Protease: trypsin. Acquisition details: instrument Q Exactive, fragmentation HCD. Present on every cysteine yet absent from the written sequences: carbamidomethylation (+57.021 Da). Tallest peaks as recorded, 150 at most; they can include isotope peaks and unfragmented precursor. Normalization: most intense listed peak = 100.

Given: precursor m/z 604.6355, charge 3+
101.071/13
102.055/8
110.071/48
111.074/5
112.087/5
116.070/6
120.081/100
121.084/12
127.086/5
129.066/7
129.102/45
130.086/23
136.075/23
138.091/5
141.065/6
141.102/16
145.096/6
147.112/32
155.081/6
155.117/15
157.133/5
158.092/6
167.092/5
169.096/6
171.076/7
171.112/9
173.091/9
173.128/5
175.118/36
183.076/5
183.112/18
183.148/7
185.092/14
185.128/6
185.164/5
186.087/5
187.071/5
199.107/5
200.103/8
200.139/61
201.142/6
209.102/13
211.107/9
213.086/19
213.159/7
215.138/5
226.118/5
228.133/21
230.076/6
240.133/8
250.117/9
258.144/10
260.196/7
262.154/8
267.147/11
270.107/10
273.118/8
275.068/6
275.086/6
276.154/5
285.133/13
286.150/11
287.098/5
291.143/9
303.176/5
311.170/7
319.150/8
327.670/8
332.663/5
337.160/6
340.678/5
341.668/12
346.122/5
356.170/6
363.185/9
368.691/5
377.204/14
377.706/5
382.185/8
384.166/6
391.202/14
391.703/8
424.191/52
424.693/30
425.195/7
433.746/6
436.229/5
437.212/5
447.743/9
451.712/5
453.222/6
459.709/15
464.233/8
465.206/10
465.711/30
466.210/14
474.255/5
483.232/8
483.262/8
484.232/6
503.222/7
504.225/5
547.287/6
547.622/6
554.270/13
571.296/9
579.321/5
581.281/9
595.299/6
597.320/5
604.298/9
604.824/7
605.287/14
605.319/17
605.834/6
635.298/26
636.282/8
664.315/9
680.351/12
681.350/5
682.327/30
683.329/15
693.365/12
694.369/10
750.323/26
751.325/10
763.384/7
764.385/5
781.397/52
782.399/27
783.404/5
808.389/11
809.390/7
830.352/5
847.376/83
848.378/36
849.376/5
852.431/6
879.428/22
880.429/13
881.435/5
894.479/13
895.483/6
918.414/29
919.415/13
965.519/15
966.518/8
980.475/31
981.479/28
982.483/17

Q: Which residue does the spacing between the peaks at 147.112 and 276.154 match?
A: The gap comes to 129.042. The residue that fits is glutamate (E), residue mass 129.043.

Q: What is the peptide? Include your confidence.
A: TPFHAQVIAPDGNTSEK
Probability: 99%

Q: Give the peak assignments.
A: 101.071: Q immonium | 102.055: E immonium | 110.071: H immonium | 111.074: H immonium+i | 120.081: F immonium | 121.084: F immonium+i | 129.102: y1-H2O | 130.086: y1-NH3 | 141.102: int(AP-CO) | 147.112: y1 | 157.133: int(IA-CO) | 169.096: int(AP) | 171.112: a2 | 173.091: y3-H2O²⁺ | 185.092: int(PD-CO) | 185.128: int(IA) | 185.164: int(VI-CO) | 199.107: b2 | 200.103: int(AQ) | 200.139: int(QV-CO) | 201.142: int(QV-CO)+i | 209.102: int(HA) | 213.086: int(PD) | 213.159: int(VI) | 228.133: int(QV) | 258.144: y2-H2O | 270.107: int(PDG) | 273.118: int(GNT) | 276.154: y2 | 285.133: int(FH) | 287.098: int(DGN) | 332.663: b6-H2O²⁺ | 337.160: int(HAQ) | 341.668: b6²⁺ | 356.170: int(FHA) | 363.185: y3 | 382.185: int(PFH) | 391.202: b7²⁺ | 391.703: b7²⁺+i | 424.191: y8²⁺ | 424.693: y8²⁺+i | 425.195: y8²⁺+2i | 436.229: int(HAQV) | 447.743: b8²⁺ | 453.222: int(PFHA) | 459.709: y9²⁺ | 464.233: y4 | 474.255: b9-H2O²⁺ | 483.232: b4 | 483.262: b9²⁺ | 554.270: b5 | 581.281: int(PFHAQ) | 635.298: y6 | 664.315: b6-H2O | 680.351: int(PFHAQV) | 681.350: int(PFHAQV)+i | 682.327: b6 | 683.329: b6+i | 750.323: y7 | 751.325: y7+i | 763.384: b7-H2O | 764.385: b7-H2O+i | 781.397: b7 | 782.399: b7+i | 783.404: b7+2i | 830.352: y8-NH3 | 847.376: y8 | 848.378: y8+i | 849.376: y8+2i | 894.479: b8 | 895.483: b8+i | 918.414: y9 | 919.415: y9+i | 965.519: b9 | 966.518: b9+i

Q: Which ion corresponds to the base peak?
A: m/z 120.081 is assigned as F immonium, that is, the immonium ion of phenylalanine.

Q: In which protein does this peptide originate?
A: Bm7564 (Bm7564, A0A0H5SEY1), residues 35 to 51.